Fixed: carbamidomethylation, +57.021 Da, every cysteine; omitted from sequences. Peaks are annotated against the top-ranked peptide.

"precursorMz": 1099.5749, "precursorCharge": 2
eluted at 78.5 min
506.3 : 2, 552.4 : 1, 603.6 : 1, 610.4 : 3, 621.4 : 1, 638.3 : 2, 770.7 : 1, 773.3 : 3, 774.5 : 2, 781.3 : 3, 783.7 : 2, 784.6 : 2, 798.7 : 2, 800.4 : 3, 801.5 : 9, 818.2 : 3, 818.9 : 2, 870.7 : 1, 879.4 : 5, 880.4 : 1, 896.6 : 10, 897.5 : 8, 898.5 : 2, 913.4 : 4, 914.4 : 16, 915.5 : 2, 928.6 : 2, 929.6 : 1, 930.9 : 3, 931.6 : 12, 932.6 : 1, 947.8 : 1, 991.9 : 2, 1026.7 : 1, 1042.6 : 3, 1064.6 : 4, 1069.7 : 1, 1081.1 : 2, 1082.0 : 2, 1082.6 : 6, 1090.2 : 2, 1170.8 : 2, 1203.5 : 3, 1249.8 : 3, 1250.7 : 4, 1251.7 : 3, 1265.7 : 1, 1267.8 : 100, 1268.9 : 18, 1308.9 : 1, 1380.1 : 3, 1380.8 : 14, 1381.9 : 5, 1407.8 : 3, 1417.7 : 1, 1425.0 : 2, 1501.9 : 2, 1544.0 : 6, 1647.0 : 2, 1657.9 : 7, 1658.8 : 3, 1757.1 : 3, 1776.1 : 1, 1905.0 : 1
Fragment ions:
1267.8: y10
1268.9: y10 isotope
914.4: b8-NH3
1380.8: y11
931.6: b8
801.5: b7-NH3
1657.9: y13
1544.0: y12
1381.9: y11 isotope
1250.7: y10-NH3
1757.1: y14
1251.7: y10-NH3 isotope
1249.8: y10-H2O
1658.8: y13 isotope
1042.6: y8
800.4: b7-H2O
915.5: b8-NH3 isotope
1647.0: b14
928.6: y7
932.6: b8 isotope
552.4: y4
1905.0: b16
929.6: y7 isotope
Match: TNLIVNYLPQNM(ox)TQEELR(+6)
Match confidence: good, 90%
Chemical formula: C88[13C]6H154N26O32S
Calculated mass: 2197.1144 Da
Mass error: +9.5 ppm
Share of listed intensity explained: 68%
From protein: ELAV-like protein 1 (Elavl1, P70372)
Position in protein: 20-37
Precursor neutral mass: 2197.135 Da
Order not shown by the fragments: T1-I4, P9-Q10, M12-Q14, L17-R18

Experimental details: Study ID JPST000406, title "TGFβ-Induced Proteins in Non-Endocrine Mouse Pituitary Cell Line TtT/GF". The material is from Mus musculus. Experimental condition: strain: TtT/GF; material: cultured cells; silac mix: vehicle (light) and TGFβ (heavy); fraction: fraction 5. Proteolysis: trypsin. Analysis was carried out on LTQ Orbitrap. MS2 resolution: low (0.5 m/z tolerance).